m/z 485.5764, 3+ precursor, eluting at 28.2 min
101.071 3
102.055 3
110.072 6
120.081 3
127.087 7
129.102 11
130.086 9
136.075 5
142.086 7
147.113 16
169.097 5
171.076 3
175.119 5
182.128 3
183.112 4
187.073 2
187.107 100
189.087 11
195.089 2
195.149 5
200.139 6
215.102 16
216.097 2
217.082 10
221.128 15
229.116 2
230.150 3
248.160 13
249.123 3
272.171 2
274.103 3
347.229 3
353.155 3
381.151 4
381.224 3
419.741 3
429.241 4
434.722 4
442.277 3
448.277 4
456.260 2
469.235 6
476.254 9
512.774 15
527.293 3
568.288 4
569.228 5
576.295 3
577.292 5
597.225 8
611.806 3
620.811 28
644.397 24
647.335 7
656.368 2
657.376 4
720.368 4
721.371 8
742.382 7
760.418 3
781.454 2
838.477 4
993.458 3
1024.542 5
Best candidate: DVSEGEGHPVTVTK
Conf.: 99%
PTMs: none; Theoretical neutral mass: 1453.7049 Da; Mass error: +1.7 ppm; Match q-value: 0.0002; Precursor neutral mass: 1453.707 Da
Annotated peaks: [(147.113, "y1+"), (248.160, "y2+"), (347.229, "y3+"), (448.277, "y4+"), (644.397, "y6+"), (781.454, "y7+"), (838.477, "y8+"), (419.741, "y8++"), (1024.542, "y10+"), (512.774, "y10++"), (577.292, "y11++"), (620.811, "y12++"), (215.102, "b2+"), (129.102, "y1-H2O+"), (130.086, "y1-NH3+"), (230.150, "y2-H2O+"), (568.288, "y11-H2O++"), (611.806, "y12-H2O++"), (187.107, "a2+"), (189.087, "int(SE-CO)"), (195.089, "int(GH)"), (217.082, "int(SE)"), (274.103, "int(SEG)"), (381.151, "int(GEGH)"), (102.055, "immonium E"), (110.072, "immonium H")]

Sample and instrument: In terms of species, the sample is from Marchantia polymorpha. Recorded for this sample: run type: fraction series; material: thallus with rhizoids; pooled conditions: Tak-1, Tak-2, Mpfer-1, Mpmri-1; extract: strong cation exchange fractionation; fraction: SCX fraction 5. Digestion was done with trypsin. Instrument: Q Exactive Plus; fragmentation: HCD.